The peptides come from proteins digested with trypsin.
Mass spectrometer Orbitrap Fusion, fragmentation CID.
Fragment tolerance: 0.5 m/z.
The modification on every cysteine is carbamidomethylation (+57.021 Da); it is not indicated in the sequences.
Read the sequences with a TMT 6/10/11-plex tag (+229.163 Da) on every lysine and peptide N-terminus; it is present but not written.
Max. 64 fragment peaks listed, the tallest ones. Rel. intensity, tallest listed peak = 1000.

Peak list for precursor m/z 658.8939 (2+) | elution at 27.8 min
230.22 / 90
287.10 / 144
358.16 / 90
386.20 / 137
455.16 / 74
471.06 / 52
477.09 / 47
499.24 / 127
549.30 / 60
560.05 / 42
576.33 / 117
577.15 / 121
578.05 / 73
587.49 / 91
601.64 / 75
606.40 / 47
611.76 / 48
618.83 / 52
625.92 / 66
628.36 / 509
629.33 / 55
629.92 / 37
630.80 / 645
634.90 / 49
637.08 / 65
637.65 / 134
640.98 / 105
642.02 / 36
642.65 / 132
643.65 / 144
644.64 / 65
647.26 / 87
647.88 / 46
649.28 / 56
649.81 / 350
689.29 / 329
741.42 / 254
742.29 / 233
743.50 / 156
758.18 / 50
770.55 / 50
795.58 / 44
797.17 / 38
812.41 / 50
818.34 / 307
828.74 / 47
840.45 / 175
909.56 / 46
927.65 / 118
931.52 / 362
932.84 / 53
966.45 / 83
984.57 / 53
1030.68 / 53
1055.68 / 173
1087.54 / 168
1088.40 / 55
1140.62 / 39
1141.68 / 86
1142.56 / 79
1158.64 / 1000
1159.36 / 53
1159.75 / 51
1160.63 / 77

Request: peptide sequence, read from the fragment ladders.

Neutral precursor mass: 1315.773 Da, from m/z 658.8939 at charge 2+.

Beginning at water plus a proton (19.018), read the y ions from the C-terminus:
y 477.09: +458.07 = a gap, perhaps K(+229.16) + T
y 576.33: +99.24 = V
y 689.29: +112.96 = L/I
y 818.34: +129.05 = E
y 931.52: +113.18 = L/I
y 1030.68: +99.16 = V
The whole peptide (MH+) lies 286.10 above the last y ion, matching G with the terminal +229.16

For the b series, read from the N-terminus and start from a proton (1.007):
b1 287.10: +286.09 = G with the terminal +229.16
b2 386.20: +99.10 = V
b3 499.24: +113.04 = L/I
b4 628.36: +129.12 = E
b5 741.42: +113.06 = L/I
b6 840.45: +99.03 = V
b7 927.65: +87.20 = S
b8 984.57: +56.92 = G
b9 1055.68: +71.11 = A
b10 1142.56: +86.88 = S
Remaining mass between the last b ion and MH+ - H2O: 156.21 = R

The peptide comes out as GVIEIVSGASR, calculated mass 1315.766 Da. These steps cannot tell L from I.

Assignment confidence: almost certain
Peak assignments:
230.22  y5-H2O++
287.10  b1
358.16  a2
386.20  b2
477.09  y5
499.24  b3
576.33  y6
628.36  b4
629.33  b4 M+1
649.81  prec-H2O++
689.29  y7
741.42  b5
818.34  y8
840.45  b6
909.56  b7-H2O
927.65  b7
931.52  y9
966.45  b8-H2O
984.57  b8
1030.68  y10
1055.68  b9
1142.56  b10